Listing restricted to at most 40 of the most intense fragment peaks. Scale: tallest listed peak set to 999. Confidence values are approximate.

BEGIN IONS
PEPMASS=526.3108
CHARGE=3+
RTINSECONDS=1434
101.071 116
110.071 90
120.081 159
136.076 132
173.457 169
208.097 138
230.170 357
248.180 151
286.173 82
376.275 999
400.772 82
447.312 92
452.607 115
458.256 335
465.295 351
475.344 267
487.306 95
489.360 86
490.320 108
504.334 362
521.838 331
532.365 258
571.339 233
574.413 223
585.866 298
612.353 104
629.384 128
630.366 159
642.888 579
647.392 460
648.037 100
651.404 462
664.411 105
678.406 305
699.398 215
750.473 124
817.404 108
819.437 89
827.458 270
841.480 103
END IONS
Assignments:
y1 +K(tmt) 376.275
y2 +Q 504.334
y3 +F 651.404
y4 +V 750.473
b2 +(tmt)-NN 458.256
b3 +I 571.339
b4 +Q 699.398
b5 +Q 827.458
y2-NH3 487.306
Imm-Q 101.071
Imm-F 120.081
cleaved tag 230.170
Ranking:
1) (tmt)-NNIQQVFQK(tmt) (prob. 99%)
PTMs: a TMT 6/10/11-plex tag on the N-terminus and a TMT 6/10/11-plex tag on K9
Chemical formula: C65[13C]8H119N17[15N]2O19
Calculated mass: 1575.9139 Da
Matched intensity: 42%
Bond coverage: 7 of 8
Taxon: Homo sapiens
Precursor neutral mass: 1575.911 Da

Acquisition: This one is from Homo sapiens. Sample conditions: material: sperm from semen; clinical group: normal. Enzyme used for proteolysis: trypsin. Acquisition: HCD on Orbitrap Fusion.